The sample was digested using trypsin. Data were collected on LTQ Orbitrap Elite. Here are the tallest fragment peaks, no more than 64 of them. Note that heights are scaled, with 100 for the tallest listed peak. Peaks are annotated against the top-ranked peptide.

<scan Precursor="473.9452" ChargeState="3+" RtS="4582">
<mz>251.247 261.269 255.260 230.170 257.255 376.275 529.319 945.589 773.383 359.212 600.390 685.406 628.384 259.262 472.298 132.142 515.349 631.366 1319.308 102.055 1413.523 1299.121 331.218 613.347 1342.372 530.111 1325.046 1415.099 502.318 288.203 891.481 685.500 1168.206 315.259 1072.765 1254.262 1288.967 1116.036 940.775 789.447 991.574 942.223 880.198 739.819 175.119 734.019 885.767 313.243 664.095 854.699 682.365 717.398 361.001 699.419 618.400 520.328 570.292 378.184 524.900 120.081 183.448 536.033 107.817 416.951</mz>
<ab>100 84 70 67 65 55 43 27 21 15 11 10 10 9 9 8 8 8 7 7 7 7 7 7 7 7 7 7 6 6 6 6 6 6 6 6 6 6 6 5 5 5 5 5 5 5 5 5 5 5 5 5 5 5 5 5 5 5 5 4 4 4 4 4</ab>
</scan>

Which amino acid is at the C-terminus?
K (lysine).

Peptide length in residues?
Peptide length = 10 residues.

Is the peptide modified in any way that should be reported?
Yes. On the peptide: a TMT 6/10/11-plex tag on the N-terminus and a TMT 6/10/11-plex tag on K10.

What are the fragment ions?
376.275 -> y1, 520.328 -> y3, 472.298 -> b2, 529.319 -> b3, 628.384 -> b4, 685.406 -> b5, 502.318 -> y3-H2O, 315.259 -> a1, 600.390 -> a4, 102.055 -> immonium E, 230.170 -> whole tag

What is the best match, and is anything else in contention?
[+229.1629]-IEGVGSQSGK[+229.1629], highly likely, 95%